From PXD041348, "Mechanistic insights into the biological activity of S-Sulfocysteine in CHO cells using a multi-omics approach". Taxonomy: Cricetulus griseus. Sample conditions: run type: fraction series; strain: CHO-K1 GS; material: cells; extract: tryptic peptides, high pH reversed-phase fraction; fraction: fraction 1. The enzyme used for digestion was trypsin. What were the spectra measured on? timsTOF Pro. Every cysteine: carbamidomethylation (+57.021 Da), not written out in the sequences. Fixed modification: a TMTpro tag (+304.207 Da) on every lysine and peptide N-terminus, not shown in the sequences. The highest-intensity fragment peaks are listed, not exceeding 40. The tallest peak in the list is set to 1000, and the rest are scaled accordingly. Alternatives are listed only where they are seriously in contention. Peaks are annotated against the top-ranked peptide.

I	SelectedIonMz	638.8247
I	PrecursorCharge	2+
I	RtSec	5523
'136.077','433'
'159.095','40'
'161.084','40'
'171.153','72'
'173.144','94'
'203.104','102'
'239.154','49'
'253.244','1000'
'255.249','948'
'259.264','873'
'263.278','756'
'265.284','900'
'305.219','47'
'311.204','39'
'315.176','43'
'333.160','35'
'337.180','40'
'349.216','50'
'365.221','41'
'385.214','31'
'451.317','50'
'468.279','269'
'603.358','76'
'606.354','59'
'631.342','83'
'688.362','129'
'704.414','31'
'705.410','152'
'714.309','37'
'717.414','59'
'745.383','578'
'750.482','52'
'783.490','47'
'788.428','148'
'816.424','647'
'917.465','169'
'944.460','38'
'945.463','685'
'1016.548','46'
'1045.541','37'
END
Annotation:
imm. Y: 136.077
b(1): 468.279
b(2): 631.342
b(3): 688.362
b(4): 745.383
a(5): 788.428
b(5): 816.424
a(6): 917.465
b(6): 945.463
Rank 1: YYGGAEVVD
Match probability: 98%
Formula: C52[13C]7H86N10[15N]2O19
Calculated mass: 1275.6308 Da
Observed mass: 1275.635 Da